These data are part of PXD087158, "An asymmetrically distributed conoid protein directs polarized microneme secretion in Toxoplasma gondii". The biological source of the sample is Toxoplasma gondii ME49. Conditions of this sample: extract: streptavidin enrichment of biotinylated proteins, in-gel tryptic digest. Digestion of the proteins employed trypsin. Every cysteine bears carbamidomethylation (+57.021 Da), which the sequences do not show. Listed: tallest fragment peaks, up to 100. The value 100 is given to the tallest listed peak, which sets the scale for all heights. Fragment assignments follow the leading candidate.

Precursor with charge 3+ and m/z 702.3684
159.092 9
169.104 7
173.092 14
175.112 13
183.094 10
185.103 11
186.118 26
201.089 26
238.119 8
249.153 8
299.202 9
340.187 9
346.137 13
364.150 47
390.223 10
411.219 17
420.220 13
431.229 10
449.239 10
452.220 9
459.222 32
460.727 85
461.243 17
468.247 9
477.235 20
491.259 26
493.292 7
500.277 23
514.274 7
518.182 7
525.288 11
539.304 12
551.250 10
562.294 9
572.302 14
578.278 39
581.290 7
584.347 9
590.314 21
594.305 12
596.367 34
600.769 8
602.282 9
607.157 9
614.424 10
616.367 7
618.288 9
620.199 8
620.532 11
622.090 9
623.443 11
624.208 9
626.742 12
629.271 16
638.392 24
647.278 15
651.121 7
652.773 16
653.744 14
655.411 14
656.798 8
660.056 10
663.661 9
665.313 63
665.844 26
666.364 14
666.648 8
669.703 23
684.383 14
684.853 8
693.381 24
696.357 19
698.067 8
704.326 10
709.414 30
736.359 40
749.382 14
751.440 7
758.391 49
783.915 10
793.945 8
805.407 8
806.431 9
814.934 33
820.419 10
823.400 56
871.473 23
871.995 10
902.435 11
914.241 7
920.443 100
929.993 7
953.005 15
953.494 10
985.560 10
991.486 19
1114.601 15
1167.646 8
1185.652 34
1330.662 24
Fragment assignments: 420.220: y4, 491.259: y5, 665.313: y7, 736.359: y8, 823.400: y9, 920.443: y10, 460.727: y10²⁺, 991.486: y11, 1330.662: y14, 665.844: y14²⁺, 758.391: y16²⁺, 814.934: y17²⁺, 871.473: y18²⁺, 953.005: y19²⁺, 201.089: b2, 364.150: b3, 477.235: b4, 590.314: b5, 985.560: b9, 493.292: b9²⁺, 1114.601: b10, 1185.652: b11, 902.435: y10-H2O, 452.220: y10-NH3²⁺, 749.382: y16-H2O²⁺, 806.431: y17-NH3²⁺, 346.137: b3-H2O, 459.222: b4-H2O, 572.302: b5-H2O, 1167.646: b11-H2O, 173.092: a2, 449.239: a4, 696.357: precursor-H2O³⁺, 340.187: int PLE
Call: EAYLLGKPLEAPSASSASASR - 99%
Elemental formula: C91H149N25O32
Calculated monoisotopic mass: 2104.0800 Da
Matched intensity: 53%
Cleavages seen: 13 of 20
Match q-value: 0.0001
Organism: Toxoplasma gondii
Order not shown by the fragments: E1-A2, G6-K7, P8-L9, S18-R21